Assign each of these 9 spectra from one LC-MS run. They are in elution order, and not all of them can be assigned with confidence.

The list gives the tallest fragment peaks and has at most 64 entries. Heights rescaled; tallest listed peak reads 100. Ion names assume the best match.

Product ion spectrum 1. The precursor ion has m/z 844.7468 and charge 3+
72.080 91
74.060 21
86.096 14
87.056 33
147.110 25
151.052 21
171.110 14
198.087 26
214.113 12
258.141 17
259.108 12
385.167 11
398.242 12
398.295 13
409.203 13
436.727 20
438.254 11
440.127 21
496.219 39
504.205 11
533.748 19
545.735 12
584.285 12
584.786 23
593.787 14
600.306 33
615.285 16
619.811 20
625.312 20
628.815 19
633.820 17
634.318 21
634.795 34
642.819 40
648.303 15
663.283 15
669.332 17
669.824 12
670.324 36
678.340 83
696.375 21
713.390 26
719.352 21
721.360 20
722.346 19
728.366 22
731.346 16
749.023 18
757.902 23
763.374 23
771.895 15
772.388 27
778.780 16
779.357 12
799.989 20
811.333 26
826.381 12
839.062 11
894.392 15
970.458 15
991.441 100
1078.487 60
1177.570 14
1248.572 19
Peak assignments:
- 147.11: y1
- 74.06: y1++
- 722.35: y8
- 779.36: y9
- 894.39: y10
- 991.44: y11
- 496.22: y11++
- 1078.49: y12
- 1177.57: y13
- 1248.57: y14
- 970.46: b10
- 642.82: b13++
- 678.34: b14++
- 198.09: b2-H2O
- 533.75: b11-H2O++
- 584.29: b12-H2O++
- 633.82: b13-H2O++
- 634.32: b13-NH3++
- 669.33: b14-H2O++
- 669.82: b14-NH3++
- 719.35: b15-NH3++
- 87.06: a1
- 839.06: p-NH3+++
- 171.11: int. VA
- 258.14: int. AVS
- 72.08: imm(V)
- 86.10: imm(L/I)
Suggested sequence: NTLAGHGGYVNTVAVSPDGSLCASGGK - probable
Molecular formula: C106H170N32O38S
Cleavages seen: 9 of 26
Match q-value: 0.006

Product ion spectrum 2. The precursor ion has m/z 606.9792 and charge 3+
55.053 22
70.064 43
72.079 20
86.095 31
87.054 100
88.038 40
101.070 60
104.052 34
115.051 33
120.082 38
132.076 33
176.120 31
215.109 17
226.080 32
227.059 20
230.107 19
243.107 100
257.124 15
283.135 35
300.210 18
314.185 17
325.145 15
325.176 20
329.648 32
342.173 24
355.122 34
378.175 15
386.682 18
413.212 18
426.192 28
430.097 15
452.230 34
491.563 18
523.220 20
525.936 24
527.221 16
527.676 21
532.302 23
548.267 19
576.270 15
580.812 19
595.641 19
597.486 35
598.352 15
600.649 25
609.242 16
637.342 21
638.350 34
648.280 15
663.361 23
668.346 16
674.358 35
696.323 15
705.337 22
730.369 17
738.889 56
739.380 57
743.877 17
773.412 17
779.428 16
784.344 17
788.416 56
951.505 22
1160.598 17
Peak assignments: none
Suggested sequence: no peptide assigned

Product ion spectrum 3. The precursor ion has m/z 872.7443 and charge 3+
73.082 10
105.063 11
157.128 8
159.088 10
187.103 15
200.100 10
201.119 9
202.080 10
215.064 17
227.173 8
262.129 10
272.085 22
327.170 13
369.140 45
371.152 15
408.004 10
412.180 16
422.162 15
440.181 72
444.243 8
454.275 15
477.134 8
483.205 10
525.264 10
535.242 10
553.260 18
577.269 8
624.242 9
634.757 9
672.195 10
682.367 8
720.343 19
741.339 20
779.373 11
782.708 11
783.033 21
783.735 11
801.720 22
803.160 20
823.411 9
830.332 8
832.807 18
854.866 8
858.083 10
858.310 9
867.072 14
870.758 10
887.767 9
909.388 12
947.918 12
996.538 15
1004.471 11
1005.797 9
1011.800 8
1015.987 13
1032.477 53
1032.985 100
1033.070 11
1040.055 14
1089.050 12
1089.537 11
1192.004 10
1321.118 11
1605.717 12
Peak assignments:
- 741.34: y5
- 1032.48: y18++
- 215.06: b2
- 272.09: b3
- 369.14: b4
- 440.18: b5
- 553.26: b6
- 422.16: b5-H2O
- 535.24: b6-H2O
- 412.18: a5
- 525.26: a6
- 867.07: p-NH3+++
- 1032.99: y18++ isotope
Suggested sequence: (+27.99)-GEGPAIGIDLGTTYSC(+57.02)VGVWQHDR - uncertain

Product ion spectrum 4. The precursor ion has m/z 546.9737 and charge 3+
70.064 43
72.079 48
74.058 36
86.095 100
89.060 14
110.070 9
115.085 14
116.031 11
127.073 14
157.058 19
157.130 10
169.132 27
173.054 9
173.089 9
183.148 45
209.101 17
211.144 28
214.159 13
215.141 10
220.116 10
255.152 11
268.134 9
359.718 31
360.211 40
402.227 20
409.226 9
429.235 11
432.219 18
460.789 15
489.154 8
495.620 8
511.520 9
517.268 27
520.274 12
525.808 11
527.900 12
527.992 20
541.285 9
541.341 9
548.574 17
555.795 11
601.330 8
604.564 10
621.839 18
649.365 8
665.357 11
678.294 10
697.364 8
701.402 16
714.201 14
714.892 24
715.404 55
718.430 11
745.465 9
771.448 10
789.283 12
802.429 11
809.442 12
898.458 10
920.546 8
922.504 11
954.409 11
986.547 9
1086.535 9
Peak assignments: none
Suggested sequence: unknown

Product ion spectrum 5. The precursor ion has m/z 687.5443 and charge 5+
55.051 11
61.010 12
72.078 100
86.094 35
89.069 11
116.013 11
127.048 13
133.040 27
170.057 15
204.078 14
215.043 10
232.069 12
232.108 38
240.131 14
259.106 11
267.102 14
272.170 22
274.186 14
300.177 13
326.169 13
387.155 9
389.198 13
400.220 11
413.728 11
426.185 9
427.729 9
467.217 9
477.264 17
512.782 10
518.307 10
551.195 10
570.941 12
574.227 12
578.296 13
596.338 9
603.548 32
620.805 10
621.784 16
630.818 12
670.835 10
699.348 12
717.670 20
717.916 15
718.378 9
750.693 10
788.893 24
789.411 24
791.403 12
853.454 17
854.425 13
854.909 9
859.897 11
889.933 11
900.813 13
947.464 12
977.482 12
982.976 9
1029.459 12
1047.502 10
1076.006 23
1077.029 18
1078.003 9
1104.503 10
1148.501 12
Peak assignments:
- 274.19: y2
- 788.89: y13++
- 854.43: y14++
- 889.93: y15++
- 1047.50: y19++
- 1076.01: y20++
- 717.67: y20+++
- 750.69: y21+++
- 853.45: b8
- 621.78: y10-NH3++
- 854.91: b18-NH3++
- 259.11: int. GSN
- 86.09: imm(L/I)
Suggested sequence: WGGKPDVLVAC(+57.02)VGGGSNAMGLFHEFVDDKDVR picked at isotope +1 - favoured

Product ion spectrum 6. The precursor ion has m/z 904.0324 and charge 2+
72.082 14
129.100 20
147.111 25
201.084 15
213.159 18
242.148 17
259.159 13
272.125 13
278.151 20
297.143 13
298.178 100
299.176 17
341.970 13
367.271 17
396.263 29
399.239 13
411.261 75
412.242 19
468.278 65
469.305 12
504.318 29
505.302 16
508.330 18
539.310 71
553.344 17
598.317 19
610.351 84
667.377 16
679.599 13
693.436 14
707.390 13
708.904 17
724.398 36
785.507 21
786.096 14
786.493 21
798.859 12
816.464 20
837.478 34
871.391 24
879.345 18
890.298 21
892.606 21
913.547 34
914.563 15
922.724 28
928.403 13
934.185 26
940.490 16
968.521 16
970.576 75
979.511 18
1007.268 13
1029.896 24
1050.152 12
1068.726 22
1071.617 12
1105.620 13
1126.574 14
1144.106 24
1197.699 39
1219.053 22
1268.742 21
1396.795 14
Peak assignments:
- 147.11: y1
- 278.15: y2
- 504.32: y4
- 785.51: y7
- 913.55: y8
- 970.58: y9
- 1197.70: y12
- 1268.74: y13
- 1396.80: y15
- 298.18: b3
- 411.26: b4
- 468.28: b5
- 539.31: b6
- 610.35: b7
- 667.38: b8
- 724.40: b9
- 837.48: b10
- 213.16: int. VL
- 242.15: int. LGA
- 72.08: imm(V)
Suggested sequence: (+27.99)-VAVLGAAGGIGQPLALLMK - probable
Molecular formula: C82H143N21O22S
Cleavages seen: 13 of 18
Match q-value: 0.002

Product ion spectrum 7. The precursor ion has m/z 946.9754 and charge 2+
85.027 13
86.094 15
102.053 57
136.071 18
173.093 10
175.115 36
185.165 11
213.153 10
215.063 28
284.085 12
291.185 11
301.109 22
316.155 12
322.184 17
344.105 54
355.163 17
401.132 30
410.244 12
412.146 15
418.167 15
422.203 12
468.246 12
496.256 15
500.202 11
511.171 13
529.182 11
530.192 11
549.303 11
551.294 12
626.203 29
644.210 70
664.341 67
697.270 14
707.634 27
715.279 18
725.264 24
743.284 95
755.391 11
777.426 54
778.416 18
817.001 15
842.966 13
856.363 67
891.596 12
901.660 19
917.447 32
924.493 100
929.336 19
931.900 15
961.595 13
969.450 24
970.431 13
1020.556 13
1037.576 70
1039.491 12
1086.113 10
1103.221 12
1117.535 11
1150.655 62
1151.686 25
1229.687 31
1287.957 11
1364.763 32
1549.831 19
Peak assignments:
- 175.12: y1
- 322.18: y2
- 664.34: y5
- 777.43: y6
- 924.49: y7
- 1037.58: y8
- 1150.66: y9
- 1364.76: y11
- 1549.83: y13
- 215.06: b2
- 344.11: b3
- 401.13: b4
- 529.18: b5
- 644.21: b6
- 743.28: b7
- 856.36: b8
- 969.45: b9
- 1020.56: y8-NH3
- 511.17: b5-H2O
- 626.20: b6-H2O
- 725.26: b7-H2O
- 86.09: imm(L/I)
Suggested sequence: (+27.99)-DAEGQDVLLFIDNIFR - probable
Molecular formula: C85H129N21O28
Cleavages seen: 12 of 15
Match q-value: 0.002

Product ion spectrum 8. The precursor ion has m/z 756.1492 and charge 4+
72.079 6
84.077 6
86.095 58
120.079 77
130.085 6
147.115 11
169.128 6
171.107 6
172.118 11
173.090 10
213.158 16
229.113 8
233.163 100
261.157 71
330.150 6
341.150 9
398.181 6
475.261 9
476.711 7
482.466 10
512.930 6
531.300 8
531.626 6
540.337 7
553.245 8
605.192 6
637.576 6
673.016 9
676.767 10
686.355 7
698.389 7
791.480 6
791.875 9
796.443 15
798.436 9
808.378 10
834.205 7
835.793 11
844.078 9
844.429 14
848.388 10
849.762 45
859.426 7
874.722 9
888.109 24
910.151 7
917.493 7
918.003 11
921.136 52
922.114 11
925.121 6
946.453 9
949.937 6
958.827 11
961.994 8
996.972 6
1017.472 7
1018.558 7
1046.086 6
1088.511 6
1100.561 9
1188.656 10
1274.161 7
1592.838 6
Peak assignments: none
Suggested sequence: none found

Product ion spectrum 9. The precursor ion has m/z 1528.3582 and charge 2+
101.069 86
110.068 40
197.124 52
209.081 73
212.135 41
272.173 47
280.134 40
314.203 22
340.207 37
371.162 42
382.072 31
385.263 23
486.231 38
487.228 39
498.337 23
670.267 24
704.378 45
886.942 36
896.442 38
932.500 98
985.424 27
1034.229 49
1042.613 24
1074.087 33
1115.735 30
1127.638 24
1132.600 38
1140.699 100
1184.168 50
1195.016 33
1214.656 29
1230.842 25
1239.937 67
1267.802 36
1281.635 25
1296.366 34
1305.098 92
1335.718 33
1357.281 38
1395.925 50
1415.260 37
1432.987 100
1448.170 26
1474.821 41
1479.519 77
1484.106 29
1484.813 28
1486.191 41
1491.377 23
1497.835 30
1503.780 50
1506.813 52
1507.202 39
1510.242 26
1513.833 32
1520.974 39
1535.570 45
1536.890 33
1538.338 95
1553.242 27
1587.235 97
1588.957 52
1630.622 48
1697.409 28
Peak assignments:
- 272.17: y2
- 385.26: y3
- 498.34: y4
- 1042.61: y10
- 1513.83: y15
- 704.38: b6
- 932.50: b8
- 1132.60: b10
- 101.07: imm(Q)
Suggested sequence: VQDLLLLDVTPLSLGIETAGGVMTVLIPR with a sodium ion in place of a proton (+21.982 Da); the site is not settled - outside chance; alternatively VQDLLLLDVTPLSLGLETAGGVMTVLIPR with a sodium ion in place of a proton (+21.982 Da) (unlocalised) - outside chance
Mass alone cannot separate the I and L versions.

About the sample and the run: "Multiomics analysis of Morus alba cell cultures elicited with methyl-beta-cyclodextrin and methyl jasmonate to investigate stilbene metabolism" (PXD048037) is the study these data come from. Origin (species): Morus alba. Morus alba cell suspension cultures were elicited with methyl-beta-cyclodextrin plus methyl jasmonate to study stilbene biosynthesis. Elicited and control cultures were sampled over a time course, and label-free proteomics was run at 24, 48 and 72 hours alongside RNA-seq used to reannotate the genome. Experimental condition: material: suspension culture cells; extract: total protein, phenol extraction, tryptic digest; treatment: control (unelicited); time: 72 h. Peptides were generated by digestion with trypsin. Instrument = 6550 iFunnel Q-TOF LC/MS; fragmentation = CID.